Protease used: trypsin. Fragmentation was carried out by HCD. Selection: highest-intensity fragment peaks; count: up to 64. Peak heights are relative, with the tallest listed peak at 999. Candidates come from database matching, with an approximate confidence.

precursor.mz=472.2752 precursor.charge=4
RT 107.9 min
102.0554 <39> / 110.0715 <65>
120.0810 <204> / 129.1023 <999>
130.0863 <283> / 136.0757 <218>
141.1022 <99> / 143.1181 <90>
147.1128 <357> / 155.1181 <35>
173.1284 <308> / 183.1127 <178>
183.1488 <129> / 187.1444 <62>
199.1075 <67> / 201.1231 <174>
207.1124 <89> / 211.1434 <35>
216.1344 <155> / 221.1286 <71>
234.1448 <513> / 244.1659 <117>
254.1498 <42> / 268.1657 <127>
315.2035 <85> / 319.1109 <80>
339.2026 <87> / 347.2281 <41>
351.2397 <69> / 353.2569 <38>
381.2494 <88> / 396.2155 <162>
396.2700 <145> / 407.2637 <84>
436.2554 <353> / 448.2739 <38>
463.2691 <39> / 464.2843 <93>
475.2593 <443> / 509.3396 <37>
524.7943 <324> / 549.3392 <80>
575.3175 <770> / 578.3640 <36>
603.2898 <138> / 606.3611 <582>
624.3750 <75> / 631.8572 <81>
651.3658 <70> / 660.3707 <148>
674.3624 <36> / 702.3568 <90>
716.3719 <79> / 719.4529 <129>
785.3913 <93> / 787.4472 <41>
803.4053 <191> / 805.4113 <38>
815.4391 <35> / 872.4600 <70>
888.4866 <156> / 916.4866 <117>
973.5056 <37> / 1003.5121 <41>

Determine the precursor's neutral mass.
It comes to 1885.072 Da, via (m/z − 1.00728) × 4.

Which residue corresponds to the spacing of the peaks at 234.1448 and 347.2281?
With a residue mass of 113.0841, leucine or isoleucine (L/I) matches the gap of 113.0833.

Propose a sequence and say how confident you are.
EVKPLGLTVMRDVTISK
Assignment confidence: almost certain
Close rivals: none in contention

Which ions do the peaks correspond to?
102.0554 -> a1; 129.1023 -> y1-H2O; 130.0863 -> y1-NH3; 147.1128 -> y1; 183.1488 -> internal PL-CO; 201.1231 -> a2; 211.1434 -> internal PL; 216.1344 -> y2-H2O; 234.1448 -> y2; 268.1657 -> internal PLG; 339.2026 -> b3-H2O; 347.2281 -> y3; 381.2494 -> internal PLGL; 436.2554 -> b4-H2O; 448.2739 -> y4; 475.2593 -> y8 2+; 524.7943 -> y9 2+; 549.3392 -> b5-H2O; 575.3175 -> y10 2+; 606.3611 -> b6-H2O; 624.3750 -> b6; 631.8572 -> y11 2+; 651.3658 -> y12-H2O 2+; 660.3707 -> y12 2+

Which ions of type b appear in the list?
b6.